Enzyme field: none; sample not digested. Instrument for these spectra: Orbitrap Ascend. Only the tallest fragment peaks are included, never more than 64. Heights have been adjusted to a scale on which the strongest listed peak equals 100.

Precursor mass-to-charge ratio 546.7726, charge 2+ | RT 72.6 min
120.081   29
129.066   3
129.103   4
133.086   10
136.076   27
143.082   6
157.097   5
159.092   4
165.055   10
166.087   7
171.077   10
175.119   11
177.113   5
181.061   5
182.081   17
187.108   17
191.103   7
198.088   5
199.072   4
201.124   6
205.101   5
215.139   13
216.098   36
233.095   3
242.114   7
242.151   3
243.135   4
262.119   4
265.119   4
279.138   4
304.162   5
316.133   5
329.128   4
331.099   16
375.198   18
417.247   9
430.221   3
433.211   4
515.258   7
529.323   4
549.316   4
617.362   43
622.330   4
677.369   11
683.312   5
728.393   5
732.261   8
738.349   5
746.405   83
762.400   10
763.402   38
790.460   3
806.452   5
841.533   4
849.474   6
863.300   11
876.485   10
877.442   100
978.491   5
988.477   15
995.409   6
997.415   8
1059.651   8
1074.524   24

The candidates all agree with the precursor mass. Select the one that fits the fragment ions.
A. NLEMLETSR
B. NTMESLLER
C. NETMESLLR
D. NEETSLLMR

Choice B (NTMESLLER). Match counts for b and y ions: 3 for A, 8 for B, 3 for C and 2 for D.

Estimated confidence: 99%
Peak labels:
175.119 → y1
198.088 → b2-H2O
199.072 → b2-NH3
201.124 → internal SL
205.101 → internal TM-CO
215.139 → internal LE-CO
216.098 → b2
233.095 → internal TM
243.135 → internal LE
304.162 → y2
329.128 → b3-H2O
417.247 → y3
430.221 → y7-H2O²⁺
617.362 → y5
728.393 → y6-H2O
746.405 → y6
877.442 → y7
978.491 → y8